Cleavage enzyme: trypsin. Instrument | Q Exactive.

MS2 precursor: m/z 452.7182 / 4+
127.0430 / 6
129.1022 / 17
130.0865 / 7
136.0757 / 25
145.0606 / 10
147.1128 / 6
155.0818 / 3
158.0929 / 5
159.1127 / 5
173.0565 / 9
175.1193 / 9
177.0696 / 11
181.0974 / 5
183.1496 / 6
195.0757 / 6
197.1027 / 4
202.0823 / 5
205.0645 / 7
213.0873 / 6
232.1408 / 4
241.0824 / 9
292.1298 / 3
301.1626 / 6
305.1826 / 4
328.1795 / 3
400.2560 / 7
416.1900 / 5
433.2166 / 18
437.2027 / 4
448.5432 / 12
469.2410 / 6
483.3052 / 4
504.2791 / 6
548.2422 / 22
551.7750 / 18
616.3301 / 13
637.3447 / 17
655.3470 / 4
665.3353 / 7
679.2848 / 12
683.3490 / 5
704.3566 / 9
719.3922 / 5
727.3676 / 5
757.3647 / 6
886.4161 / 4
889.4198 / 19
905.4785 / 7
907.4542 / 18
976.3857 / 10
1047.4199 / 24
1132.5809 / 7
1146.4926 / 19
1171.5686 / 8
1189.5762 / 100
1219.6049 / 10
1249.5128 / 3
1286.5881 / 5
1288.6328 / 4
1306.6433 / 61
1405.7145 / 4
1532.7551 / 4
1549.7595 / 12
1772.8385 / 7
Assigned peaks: 147.1128 [y_1]; 305.1826 [y_3]; 1132.5809 [y_10]; 1219.6049 [y_11]; 1306.6433 [y_12]; 1405.7145 [y_13]; 469.2410 [y_13^3]; 1549.7595 [y_15]; 129.1022 [y_1-H2O]; 130.0865 [y_1-NH3]; 1288.6328 [y_12-H2O]; 1532.7551 [y_15-NH3]; 241.0824 [b_2-H2O]
Match: EEGSVSSGTKQEFHTGK - 90%
Modifications: none | Monoisotopic mass: 1806.8384 Da | Backbone bonds with an ion: 7 of 16 | Measured neutral mass: 1806.844 Da | Order taken from the database: G3-S4, G8-H14, T15-G16